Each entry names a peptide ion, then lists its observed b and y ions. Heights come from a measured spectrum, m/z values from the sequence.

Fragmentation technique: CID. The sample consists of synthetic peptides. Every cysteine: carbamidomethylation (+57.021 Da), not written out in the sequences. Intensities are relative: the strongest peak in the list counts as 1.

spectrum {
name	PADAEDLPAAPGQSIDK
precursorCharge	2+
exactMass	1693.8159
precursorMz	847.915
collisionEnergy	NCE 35
#mz	I(rel)	assignment
284.124	0.06	b3+
355.161	0.02	b4+
375.224	0.01	y3+
443.735	0.06	y9++
462.256	0.04	y4+
484.204	0.11	b5+
492.261	0.03	y10++
590.314	0.02	y5+
599.231	0.18	b6+
606.317	0.02	y12++
647.336	0.02	y6+
670.838	0.02	y13++
706.357	0.02	y14++
712.315	0.29	b7+
744.389	0.62	y7+
763.870	0.02	y15++
799.389	0.01	y16++
809.368	0.01	b8+
815.426	0.21	y8+
880.405	0.05	b9+
886.463	0.05	y9+
951.442	0.20	b10+
983.516	1.00	y10+
1048.495	0.01	b11+
1096.600	0.14	y11+
1211.627	0.10	y12+
1233.575	0.03	b13+
1340.669	0.03	y13+
1411.706	0.02	y14+
1433.691	0.01	b15+
1548.718	0.01	b16+
}

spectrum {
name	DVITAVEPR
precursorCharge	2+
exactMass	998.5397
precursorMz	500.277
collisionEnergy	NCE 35
#mz	I(rel)	assignment
175.119	0.07	y1+
215.103	0.34	b2+
272.172	0.83	y2+
286.164	0.02	y5++
328.187	0.36	b3+
336.687	0.02	y6++
393.229	0.73	y7++
401.214	0.54	y3+
429.234	0.29	b4+
442.764	0.03	y8++
571.320	0.42	y5+
599.340	0.43	b6+
672.367	1.00	y6+
728.383	0.22	b7+
785.452	0.55	y7+
825.435	0.02	b8+
}

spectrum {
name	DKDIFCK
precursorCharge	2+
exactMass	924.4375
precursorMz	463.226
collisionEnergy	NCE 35
#mz	I(rel)	assignment
147.113	0.03	y1+
244.129	0.12	b2+
307.143	0.10	y2+
341.665	0.03	y5++
359.156	0.17	b3+
405.713	0.90	y6++
454.212	0.77	y3+
472.240	0.07	b4+
567.296	0.33	y4+
619.309	0.05	b5+
682.323	1.00	y5+
779.339	0.08	b6+
}

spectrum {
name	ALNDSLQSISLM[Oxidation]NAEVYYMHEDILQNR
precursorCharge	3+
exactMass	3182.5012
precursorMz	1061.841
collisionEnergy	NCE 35
#mz	I(rel)	assignment
414.198	0.01	b4+
501.230	0.02	b5+
530.305	0.03	y4+
578.282	0.02	y9++
614.314	0.02	b6+
643.389	0.03	y5+
741.346	0.06	y11++
742.373	0.04	b7+
758.416	0.02	y6+
790.880	0.02	y12++
829.405	0.03	b8+
855.401	0.03	y13++
887.458	0.03	y7+
890.920	0.03	y14++
942.489	0.05	b9+
947.941	0.11	y15++
1021.459	0.20	y16++
1024.517	0.04	y8+
1029.521	0.09	b10+
1078.001	0.10	y17++
1121.517	1.00	y18++
1155.557	0.02	y9+
1178.059	0.30	y19++
1213.554	0.03	b21++
1221.575	0.49	y20++
1285.604	0.26	y21++
1289.641	0.05	b12+
1318.621	0.02	y10+
1342.146	0.05	y22++
1385.662	0.08	y23++
1403.683	0.01	b13+
1443.176	0.07	y24++
1448.181	0.01	b25++
1481.684	0.02	y11+
1500.197	0.02	y25++
1505.202	0.01	b26++
}

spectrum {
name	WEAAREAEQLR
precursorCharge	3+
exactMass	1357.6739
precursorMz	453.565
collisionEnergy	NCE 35
#mz	I(rel)	assignment
175.119	0.02	y1+
288.203	0.08	y2+
308.674	0.01	y5++
316.129	0.14	b2+
372.177	0.01	b6++
387.166	0.05	b3+
407.696	0.02	b7++
416.262	0.05	y3+
458.203	0.01	b4+
486.765	0.20	y8++
522.283	1.00	y9++
545.304	0.05	y4+
586.805	0.40	y10++
614.305	0.18	b5+
616.341	0.04	y5+
}

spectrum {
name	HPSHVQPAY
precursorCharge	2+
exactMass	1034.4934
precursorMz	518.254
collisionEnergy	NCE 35
#mz	I(rel)	assignment
182.081	0.02	y1+
235.119	0.06	b2+
253.118	0.05	y2+
343.672	0.18	b6++
350.171	0.86	y3+
392.198	0.16	b7++
427.717	1.00	b8++
449.725	0.05	y8++
459.210	0.02	b4+
478.230	0.06	y4+
558.278	0.09	b5+
686.337	0.99	b6+
801.389	0.04	y7+
854.427	0.02	b8+
898.442	0.08	y8+
}

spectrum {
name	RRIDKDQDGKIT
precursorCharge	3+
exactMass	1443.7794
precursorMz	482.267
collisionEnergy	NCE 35
#mz	I(rel)	assignment
233.150	0.15	y2+
271.164	0.95	b4++
335.211	0.15	b5++
392.725	0.80	b6++
418.266	0.20	y4+
456.754	0.05	b7++
514.268	0.65	b8++
541.320	0.10	b4+
542.778	0.15	b9++
606.826	1.00	b10++
644.846	0.10	y11++
661.352	0.05	y6+
663.368	0.25	b11++
904.473	0.10	y8+
}

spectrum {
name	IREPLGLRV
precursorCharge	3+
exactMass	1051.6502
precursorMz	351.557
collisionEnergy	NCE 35
#mz	I(rel)	assignment
222.650	0.09	y4++
248.648	0.12	b4++
274.187	0.19	y2+
305.190	0.34	b5++
327.719	0.01	y6++
333.700	0.07	b6++
387.271	0.06	y3+
399.235	0.03	b3+
444.293	1.00	y4+
468.293	0.03	b8++
470.290	0.03	y8++
496.288	0.22	b4+
609.372	0.04	b5+
}

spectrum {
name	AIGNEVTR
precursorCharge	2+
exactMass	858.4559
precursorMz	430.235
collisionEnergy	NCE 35
#mz	I(rel)	assignment
175.119	0.08	y1+
185.128	0.23	b2+
242.150	0.02	b3+
276.167	0.08	y2+
338.175	0.02	y6++
356.193	0.03	b4+
375.235	0.11	y3+
394.717	0.09	y7++
485.235	0.03	b5+
504.278	0.05	y4+
584.304	0.02	b6+
618.321	0.05	y5+
675.342	1.00	y6+
685.352	0.03	b7+
}

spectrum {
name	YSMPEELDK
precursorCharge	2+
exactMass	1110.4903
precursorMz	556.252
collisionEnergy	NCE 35
#mz	I(rel)	assignment
251.103	0.14	b2+
262.140	0.02	y2+
365.685	0.02	y6++
375.224	0.01	y3+
382.143	0.05	b3+
431.205	0.26	y7++
504.266	0.03	y4+
633.309	0.02	y5+
730.362	1.00	y6+
737.281	0.02	b6+
850.365	0.02	b7+
861.402	0.44	y7+
948.434	0.09	y8+
965.392	0.04	b8+
}

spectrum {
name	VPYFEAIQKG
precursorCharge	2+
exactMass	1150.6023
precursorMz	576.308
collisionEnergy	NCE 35
#mz	I(rel)	assignment
197.128	0.05	b2+
204.134	0.04	y2+
258.661	0.01	y5++
323.182	0.01	y6++
332.193	0.06	y3+
360.192	0.06	b3+
445.277	0.13	y4+
478.248	0.33	y8++
507.260	0.13	b4+
516.314	0.27	y5+
526.774	1.00	y9++
538.792	0.34	b9++
636.303	0.10	b5+
645.357	0.25	y6+
707.340	0.11	b6+
792.425	0.28	y7+
820.424	0.15	b7+
948.483	0.28	b8+
955.488	0.37	y8+
1052.541	0.09	y9+
}

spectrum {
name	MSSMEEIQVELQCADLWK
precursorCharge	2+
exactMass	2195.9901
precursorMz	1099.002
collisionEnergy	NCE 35
#mz	I(rel)	assignment
333.192	0.06	y2+
446.276	0.07	y3+
561.303	0.15	y4+
566.195	0.03	b5+
631.316	0.01	y10++
632.340	0.09	y5+
695.237	0.07	b6+
792.371	0.46	y6+
808.322	0.17	b7+
816.409	0.02	y13++
880.930	0.02	y14++
920.429	0.36	y7+
936.380	0.19	b8+
946.450	0.02	y15++
989.966	0.04	y16++
1033.514	0.53	y8+
1035.448	0.48	b9+
1162.556	1.00	y9+
1164.491	0.30	b10+
1261.625	0.50	y10+
1277.575	0.21	b11+
1389.683	0.60	y11+
1405.634	0.17	b12+
1502.767	0.21	y12+
1565.664	0.05	b13+
1631.810	0.09	y13+
1636.702	0.08	b14+
1751.729	0.07	b15+
1760.852	0.03	y14+
1864.812	0.11	b16+
}

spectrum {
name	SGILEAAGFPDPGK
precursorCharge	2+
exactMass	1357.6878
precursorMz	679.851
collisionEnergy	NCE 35
#mz	I(rel)	assignment
204.134	0.02	y2+
258.145	0.07	b3+
301.187	0.56	y3+
371.229	0.06	b4+
416.214	0.03	y4+
500.271	0.14	b5+
513.267	1.00	y5+
551.282	0.10	y11++
571.309	0.22	b6+
607.824	0.02	y12++
636.335	0.02	y13++
642.346	0.52	b7+
660.335	0.36	y6+
699.367	0.17	b8+
717.357	0.88	y7+
788.394	0.41	y8+
846.436	0.86	b9+
859.431	0.41	y9+
943.488	0.04	b10+
988.473	0.28	y10+
1058.515	0.64	b11+
1101.557	0.12	y11+
1155.568	0.03	b12+
1212.589	0.05	b13+
}